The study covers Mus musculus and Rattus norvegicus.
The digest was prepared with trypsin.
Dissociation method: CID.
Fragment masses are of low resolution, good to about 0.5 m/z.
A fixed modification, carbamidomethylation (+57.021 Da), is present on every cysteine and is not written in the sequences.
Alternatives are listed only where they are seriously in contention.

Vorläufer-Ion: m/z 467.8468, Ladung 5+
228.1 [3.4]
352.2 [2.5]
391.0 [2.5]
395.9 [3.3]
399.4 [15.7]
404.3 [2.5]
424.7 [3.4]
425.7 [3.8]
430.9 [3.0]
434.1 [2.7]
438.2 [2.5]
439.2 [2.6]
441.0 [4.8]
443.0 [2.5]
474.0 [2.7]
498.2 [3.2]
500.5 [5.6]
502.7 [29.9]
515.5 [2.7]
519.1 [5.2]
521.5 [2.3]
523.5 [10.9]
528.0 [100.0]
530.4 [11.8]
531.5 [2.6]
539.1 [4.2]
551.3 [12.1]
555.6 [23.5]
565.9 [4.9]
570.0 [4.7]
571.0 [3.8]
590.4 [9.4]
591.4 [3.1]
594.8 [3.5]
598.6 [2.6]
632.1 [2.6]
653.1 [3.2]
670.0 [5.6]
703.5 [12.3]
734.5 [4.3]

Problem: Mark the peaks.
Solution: 404.3 (y(3)+ +KEK), 590.4 (y(5)+ +AD), 703.5 (y(6)+ +I), 399.4 (y(12)+++), 228.1 (b(2)+ +VQ), 502.7 (b(9)++ or b(14)+++), 591.4 (y(5)+ isotope)

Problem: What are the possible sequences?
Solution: VQTPQSPHQHPVAPGAIADKEK (0.99)

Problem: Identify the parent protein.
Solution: IQ motif and SEC7 domain-containing protein 3 (Iqsec3, Q3TES0, Mus musculus), residues 127 to 148.

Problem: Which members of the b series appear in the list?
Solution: b2.

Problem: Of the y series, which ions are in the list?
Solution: y3, y5, y6 and y12.